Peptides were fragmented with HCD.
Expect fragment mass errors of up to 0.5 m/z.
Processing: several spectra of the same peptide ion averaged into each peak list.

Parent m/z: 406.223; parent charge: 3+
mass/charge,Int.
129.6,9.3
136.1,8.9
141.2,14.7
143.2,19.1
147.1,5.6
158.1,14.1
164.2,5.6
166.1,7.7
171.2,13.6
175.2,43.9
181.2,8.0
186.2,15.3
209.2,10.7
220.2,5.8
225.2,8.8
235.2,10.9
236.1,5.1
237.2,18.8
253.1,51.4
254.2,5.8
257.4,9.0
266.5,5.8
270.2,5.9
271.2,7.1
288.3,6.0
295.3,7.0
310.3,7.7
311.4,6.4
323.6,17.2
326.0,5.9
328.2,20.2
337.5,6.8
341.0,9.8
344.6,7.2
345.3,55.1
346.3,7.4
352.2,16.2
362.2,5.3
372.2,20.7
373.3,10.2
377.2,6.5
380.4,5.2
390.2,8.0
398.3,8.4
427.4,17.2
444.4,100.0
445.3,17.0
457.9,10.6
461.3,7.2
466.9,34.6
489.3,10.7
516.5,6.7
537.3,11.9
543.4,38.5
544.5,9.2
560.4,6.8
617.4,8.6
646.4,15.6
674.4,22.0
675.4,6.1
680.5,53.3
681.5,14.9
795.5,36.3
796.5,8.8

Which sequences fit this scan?
GGAVHDHVVGLR [0.99]

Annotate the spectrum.
a3 or y1-NH3 158.1, y1 175.2, b3 186.2, y2-NH3 271.2, y2 288.3, y6++ 341.0, y3 345.3, y7++ 398.3, y4-NH3 427.4, y4 444.4, y4 isotope 445.3, y8-H2O++ 457.9, y8++ 466.9, y9++ 516.5, b6 537.3, y5 543.4, y5 isotope 544.5, b7 674.4, b7 isotope 675.4, y6 680.5, y6 isotope 681.5, y7 795.5, y7 isotope 796.5

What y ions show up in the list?
y1, y2, y3, y4, y5, y6, y7, y8 and y9.